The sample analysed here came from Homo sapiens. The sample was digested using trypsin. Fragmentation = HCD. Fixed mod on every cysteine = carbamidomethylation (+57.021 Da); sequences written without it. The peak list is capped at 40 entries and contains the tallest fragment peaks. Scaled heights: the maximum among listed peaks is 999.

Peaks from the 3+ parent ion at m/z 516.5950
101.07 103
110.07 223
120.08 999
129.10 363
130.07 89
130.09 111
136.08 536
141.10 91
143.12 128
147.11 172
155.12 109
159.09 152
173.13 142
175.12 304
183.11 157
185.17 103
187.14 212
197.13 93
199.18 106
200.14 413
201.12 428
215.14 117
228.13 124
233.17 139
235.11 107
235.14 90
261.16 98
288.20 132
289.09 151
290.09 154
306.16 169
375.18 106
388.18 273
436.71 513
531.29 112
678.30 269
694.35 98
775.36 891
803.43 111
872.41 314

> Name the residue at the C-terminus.
Arginine, i.e. R.

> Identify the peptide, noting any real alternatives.
#1 VTQSFLPPGWEMR: 0.99

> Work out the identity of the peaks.
y1 175.12 | y2 306.16 | y5 678.30 | y6 775.36 | y6++ 388.18 | y7 872.41 | y7++ 436.71 | b2 201.12 | b2-H2O 183.11 | a2 173.13 | internal FL-CO 233.17 | internal SF 235.11 | internal FL 261.16 | imm. Q 101.07 | imm. F 120.08 | imm. W 159.09